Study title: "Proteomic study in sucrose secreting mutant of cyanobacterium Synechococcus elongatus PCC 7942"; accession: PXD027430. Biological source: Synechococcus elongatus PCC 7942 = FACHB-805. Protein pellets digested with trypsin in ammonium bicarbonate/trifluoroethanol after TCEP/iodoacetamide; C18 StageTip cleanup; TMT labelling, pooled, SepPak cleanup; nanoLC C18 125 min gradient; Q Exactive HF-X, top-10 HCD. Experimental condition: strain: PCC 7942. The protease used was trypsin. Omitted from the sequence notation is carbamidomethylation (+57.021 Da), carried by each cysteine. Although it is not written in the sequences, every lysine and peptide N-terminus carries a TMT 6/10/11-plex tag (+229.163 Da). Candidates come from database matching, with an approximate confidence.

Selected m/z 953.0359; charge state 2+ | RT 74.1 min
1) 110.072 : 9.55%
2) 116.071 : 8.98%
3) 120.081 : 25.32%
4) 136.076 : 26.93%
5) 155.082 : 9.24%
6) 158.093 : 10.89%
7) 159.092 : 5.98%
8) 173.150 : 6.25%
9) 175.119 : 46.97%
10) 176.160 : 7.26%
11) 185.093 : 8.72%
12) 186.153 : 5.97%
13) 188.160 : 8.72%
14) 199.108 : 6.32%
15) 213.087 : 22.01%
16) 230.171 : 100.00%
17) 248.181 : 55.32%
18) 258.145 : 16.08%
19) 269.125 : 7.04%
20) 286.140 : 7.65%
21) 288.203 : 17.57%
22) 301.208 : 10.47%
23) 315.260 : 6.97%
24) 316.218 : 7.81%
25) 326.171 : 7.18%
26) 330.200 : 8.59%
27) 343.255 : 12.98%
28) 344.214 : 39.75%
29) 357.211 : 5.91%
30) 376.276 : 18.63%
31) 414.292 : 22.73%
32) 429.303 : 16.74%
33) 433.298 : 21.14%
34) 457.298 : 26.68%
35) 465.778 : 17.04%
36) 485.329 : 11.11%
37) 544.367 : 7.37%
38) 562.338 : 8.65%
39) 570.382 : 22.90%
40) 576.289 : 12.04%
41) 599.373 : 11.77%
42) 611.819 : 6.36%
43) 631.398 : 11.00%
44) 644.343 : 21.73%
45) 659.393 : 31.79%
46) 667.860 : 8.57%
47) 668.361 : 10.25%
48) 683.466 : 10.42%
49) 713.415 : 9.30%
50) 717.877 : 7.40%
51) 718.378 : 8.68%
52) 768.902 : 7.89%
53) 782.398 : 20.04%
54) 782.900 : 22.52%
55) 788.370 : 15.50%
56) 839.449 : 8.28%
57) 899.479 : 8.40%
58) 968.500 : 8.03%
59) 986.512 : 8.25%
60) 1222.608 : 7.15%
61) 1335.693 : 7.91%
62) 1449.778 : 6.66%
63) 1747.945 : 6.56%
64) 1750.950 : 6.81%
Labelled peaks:
- 175.119: y1
- 288.203: y2
- 1222.608: y10
- 1335.693: y11
- 344.214: b1
- 457.298: b2
- 570.382: b3
- 683.466: b4
- 158.093: y1-NH3
- 316.218: a1
- 429.303: a2
- 136.076: Imm-Y
- 230.171: cleaved tag
Candidates, best first:
1. NILLNQTGLYEELR: high, 90%
PTMs: only the fixed ones | Theoretical neutral mass: 1904.0570 Da | Precursor mass error: +0.1 ppm | Matched intensity: 35% | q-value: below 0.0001 | Source protein: DEAD/DEAH box helicase-like (Synpcc7942_1065, Q31PC4) | Organism: Synechococcus elongatus | Precursor neutral mass: 1904.057 Da